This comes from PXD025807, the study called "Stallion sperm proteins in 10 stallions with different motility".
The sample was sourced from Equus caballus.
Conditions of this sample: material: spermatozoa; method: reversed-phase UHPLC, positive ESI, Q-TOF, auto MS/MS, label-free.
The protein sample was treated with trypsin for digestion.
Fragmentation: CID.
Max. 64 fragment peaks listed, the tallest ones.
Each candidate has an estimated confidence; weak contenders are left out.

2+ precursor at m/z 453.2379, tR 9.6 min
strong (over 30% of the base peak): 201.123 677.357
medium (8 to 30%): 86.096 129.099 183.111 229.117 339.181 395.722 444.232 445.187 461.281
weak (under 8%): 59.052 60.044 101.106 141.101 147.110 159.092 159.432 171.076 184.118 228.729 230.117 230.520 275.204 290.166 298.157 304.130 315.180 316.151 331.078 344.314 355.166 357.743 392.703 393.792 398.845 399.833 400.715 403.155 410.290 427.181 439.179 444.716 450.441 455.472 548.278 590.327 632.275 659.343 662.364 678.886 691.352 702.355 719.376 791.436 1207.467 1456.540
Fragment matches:
| m/z | ion |
|---|---|
| 147.110 | y1 +K |
| 275.204 | y2 +K |
| 461.281 | y3 +W |
| 590.327 | y4 +E |
| 677.357 | y5 +S |
| 339.181 | y5(2+) |
| 395.722 | y6(2+) +L |
| 229.117 | b2 +DL |
| 316.151 | b3 +S |
| 445.187 | b4 +E |
| 659.343 | y5-H2O |
| 427.181 | b4-H2O |
| 201.123 | a2 |
| 444.232 | parent-H2O(2+) |
| 444.716 | parent-NH3(2+) |
| 315.180 | internal WK |
| 403.155 | internal SEW |
| 60.044 | immonium S |
| 86.096 | immonium L/I |
| 101.106 | immonium K |
| 159.092 | immonium W |
Peptide: DLSEWKK
Confidence: 99%
Competing matches: n/a
Modifications: none; Formula: C41H64N10O13; Monoisotopic mass: 904.4654 Da; Precursor mass error: -4.6 ppm; Cleavages seen: 6 of 6; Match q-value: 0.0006; Organism: Equus caballus; Order not fixed by the main ion series: none